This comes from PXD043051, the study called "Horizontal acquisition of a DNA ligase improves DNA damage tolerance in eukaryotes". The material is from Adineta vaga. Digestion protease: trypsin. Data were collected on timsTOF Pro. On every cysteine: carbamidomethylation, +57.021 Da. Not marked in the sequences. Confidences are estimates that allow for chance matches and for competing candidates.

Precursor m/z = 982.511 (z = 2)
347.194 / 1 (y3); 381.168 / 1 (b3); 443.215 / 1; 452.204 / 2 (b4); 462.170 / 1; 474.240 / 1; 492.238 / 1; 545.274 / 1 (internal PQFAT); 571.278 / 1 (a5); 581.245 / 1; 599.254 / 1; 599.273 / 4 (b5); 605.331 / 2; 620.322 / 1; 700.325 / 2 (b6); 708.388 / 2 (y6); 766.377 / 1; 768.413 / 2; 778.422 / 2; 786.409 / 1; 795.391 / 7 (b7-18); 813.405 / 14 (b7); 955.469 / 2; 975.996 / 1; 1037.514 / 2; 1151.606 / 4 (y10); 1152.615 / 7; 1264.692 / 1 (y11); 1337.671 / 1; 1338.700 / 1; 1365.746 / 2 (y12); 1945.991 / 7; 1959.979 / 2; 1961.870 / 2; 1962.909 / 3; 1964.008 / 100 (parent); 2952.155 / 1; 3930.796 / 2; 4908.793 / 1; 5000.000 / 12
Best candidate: HGWAFTIPQFATFLAEK
Match confidence: 0.90
Close rivals: none
PTMs: none
Formula: C96H134N22O23
Explained intensity: 71%
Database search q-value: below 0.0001
Residues whose order the peaks leave open: H1-W3, P8-A11, T12-L14, A15-K17